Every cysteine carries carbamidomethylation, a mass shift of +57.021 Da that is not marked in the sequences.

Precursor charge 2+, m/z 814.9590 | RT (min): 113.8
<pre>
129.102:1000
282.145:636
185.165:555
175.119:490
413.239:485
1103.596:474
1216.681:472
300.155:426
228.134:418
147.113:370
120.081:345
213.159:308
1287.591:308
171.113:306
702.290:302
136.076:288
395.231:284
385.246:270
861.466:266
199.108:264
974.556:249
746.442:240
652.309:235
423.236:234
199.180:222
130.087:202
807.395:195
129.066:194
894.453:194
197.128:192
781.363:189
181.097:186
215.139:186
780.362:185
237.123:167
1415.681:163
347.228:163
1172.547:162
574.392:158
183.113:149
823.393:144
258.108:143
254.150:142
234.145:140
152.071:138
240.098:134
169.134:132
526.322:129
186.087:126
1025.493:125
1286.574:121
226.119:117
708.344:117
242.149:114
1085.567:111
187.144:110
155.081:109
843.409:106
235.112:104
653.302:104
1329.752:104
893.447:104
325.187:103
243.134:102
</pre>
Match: PTTIIELDGDKVTVK
Match confidence: 99%
Next best: none
Modified residues: none | Formula: C72H125N17O25 | Mass error: +0.1 ppm | Matched intensity: 45% | Cleavages seen: 10 of 14
Assignments:
mz,ion
129.102,y1-H2O
282.145,b3-H2O
413.239,b4
1103.596,y10
1216.681,y11
300.155,b3
147.113,y1
171.113,a2
395.231,b4-H2O
385.246,a4
861.466,y8
199.108,b2
974.556,y9
746.442,y7
130.087,y1-NH3
181.097,b2-H2O
347.228,y3
574.392,y5
526.322,b5
1329.752,y12

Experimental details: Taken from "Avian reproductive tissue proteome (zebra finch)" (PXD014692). Sample species: Taeniopygia guttata. Sample conditions: run type: fraction series; extract: RIPA buffer protein extract, SDS-PAGE in-gel tryptic digest. Protease for the digest: trypsin. Spectra were acquired by HCD fragmentation; the instrument was Q Exactive.